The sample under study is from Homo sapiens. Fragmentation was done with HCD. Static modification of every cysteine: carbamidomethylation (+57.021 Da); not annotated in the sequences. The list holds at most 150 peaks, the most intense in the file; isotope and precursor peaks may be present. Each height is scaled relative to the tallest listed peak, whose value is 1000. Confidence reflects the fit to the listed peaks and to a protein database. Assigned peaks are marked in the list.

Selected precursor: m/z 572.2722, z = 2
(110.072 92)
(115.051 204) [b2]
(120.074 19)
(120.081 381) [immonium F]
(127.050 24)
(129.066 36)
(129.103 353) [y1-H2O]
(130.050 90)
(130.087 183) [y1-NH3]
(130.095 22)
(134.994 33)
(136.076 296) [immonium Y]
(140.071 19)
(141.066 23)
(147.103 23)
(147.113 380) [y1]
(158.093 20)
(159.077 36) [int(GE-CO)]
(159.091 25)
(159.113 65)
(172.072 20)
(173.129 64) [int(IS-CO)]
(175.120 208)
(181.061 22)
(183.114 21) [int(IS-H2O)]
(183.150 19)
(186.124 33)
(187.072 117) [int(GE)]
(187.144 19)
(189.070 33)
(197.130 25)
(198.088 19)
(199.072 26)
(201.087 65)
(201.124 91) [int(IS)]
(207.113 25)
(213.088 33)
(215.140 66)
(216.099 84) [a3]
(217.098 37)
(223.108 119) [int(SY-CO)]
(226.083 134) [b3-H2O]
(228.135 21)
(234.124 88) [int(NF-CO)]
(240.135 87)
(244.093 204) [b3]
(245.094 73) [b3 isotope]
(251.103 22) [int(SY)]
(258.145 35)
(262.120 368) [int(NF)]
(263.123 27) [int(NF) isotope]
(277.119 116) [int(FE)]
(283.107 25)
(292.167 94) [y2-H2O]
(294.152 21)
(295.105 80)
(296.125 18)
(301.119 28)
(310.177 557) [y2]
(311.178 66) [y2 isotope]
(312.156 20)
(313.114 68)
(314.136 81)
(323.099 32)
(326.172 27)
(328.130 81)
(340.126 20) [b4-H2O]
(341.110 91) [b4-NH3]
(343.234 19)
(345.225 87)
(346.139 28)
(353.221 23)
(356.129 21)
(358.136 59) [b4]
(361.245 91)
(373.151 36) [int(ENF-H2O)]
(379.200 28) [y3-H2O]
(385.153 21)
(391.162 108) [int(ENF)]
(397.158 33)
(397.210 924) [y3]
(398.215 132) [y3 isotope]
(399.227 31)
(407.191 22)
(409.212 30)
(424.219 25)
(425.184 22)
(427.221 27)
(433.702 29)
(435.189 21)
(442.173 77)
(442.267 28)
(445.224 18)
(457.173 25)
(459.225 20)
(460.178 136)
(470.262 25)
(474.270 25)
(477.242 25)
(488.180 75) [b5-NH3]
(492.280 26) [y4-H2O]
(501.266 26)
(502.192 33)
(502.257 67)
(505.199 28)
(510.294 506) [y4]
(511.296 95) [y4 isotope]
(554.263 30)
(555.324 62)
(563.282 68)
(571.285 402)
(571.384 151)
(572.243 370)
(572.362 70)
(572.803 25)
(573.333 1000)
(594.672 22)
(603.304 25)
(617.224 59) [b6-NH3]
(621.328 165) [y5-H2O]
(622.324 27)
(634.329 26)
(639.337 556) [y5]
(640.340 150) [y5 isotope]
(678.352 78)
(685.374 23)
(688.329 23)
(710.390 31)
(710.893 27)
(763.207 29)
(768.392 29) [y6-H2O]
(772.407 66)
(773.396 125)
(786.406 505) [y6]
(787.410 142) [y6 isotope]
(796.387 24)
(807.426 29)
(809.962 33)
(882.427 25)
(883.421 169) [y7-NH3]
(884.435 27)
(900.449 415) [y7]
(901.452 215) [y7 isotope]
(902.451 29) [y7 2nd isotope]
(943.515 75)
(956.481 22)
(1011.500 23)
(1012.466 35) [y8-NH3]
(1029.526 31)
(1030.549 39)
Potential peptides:
1. GGENFEISYK 0.99
Molecular formula: C51H74N12O18 | Mass error: +4.8 ppm | Bond coverage: 8 of 9 | Protein: N-acetylgalactosaminyltransferase 7 (GALNT7, Q86SF2) | Protein positions: 413-422 | Organism: Homo sapiens | Measured neutral mass: 1142.530 Da | Residues the ladder does not order: none